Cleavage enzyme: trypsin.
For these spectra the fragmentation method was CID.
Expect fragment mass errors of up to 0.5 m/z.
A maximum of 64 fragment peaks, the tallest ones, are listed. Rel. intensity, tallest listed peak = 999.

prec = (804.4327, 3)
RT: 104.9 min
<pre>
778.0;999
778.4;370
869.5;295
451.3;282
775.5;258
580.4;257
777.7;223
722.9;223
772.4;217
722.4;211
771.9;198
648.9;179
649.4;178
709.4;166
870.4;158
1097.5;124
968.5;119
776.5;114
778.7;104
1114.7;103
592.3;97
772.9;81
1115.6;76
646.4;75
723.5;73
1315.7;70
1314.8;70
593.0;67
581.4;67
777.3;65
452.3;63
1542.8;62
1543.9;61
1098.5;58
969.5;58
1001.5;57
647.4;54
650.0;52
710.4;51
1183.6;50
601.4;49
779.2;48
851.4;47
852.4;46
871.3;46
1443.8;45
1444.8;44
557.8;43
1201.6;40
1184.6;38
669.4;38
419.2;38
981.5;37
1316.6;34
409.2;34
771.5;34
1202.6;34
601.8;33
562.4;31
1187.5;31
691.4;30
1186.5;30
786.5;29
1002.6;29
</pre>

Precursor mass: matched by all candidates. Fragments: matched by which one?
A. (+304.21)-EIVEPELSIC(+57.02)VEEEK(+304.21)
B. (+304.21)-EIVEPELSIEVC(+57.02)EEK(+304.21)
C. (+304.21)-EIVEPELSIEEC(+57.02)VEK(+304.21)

Answer B: (+304.21)-EIVEPELSIEVC(+57.02)EEK(+304.21).

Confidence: 0.99
What each peak is:
  451.3 y1
  452.3 y1 13C
  557.8 b7^2
  562.4 y2-H2O
  580.4 y2
  581.4 y2 13C
  592.3 b8-H2O^2
  601.4 b8^2
  646.4 b3
  648.9 b9-H2O^2
  649.4 y8^2
  691.4 y3-H2O
  709.4 y3
  710.4 y3 13C
  722.9 b10^2
  772.4 b11^2
  775.5 b4
  776.5 b4 13C
  851.4 y4-H2O
  869.5 y4
  870.4 y4 13C
  968.5 y5
  969.5 y5 13C
  1001.5 b6
  1002.6 b6 13C
  1097.5 y6
  1098.5 y6 13C
  1114.7 b7
  1115.6 b7 13C
  1183.6 b8-H2O
  1184.6 b8-H2O 13C
  1201.6 b8
  1202.6 b8 13C
  1314.8 b9
  1315.7 b9 13C
  1443.8 b10
  1444.8 b10 13C
  1542.8 b11
  1543.9 b11 13C